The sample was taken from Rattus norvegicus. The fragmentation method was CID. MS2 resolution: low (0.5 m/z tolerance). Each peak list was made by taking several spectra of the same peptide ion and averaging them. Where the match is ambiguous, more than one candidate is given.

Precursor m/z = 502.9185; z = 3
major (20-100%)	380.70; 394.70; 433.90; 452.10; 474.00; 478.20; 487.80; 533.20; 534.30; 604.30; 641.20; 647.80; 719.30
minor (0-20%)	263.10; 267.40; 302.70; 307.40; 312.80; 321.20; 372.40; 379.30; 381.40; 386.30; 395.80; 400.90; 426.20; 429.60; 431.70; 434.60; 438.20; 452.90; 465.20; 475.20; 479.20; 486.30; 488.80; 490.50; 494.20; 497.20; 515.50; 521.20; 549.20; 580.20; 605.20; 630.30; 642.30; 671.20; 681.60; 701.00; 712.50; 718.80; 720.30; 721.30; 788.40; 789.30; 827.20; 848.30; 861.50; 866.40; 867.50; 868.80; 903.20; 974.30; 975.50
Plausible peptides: {"LHQVYFDAPSCVK": "confident, 99%"}
Matched intensity: 65%; From protein: Synaptophysin (Syp, P07825); Position in protein: 71-83; Taxon: Rattus norvegicus
Annotation: y6^2+ at 302.70; b3 at 379.30; b6^2+ at 394.70; y8^2+ at 433.90; b7^2+ at 452.10; b4 at 478.20; b4 isotope at 479.20; b8^2+ at 487.80; y5 at 533.20; y5 isotope at 534.30; y6 at 604.30; y6 isotope at 605.20; b5 at 641.20; b5 isotope at 642.30; y7 at 719.30; y7 isotope at 720.30; b6 at 788.40; b6 isotope at 789.30; y8 at 866.40; y8 isotope at 867.50; b8 at 974.30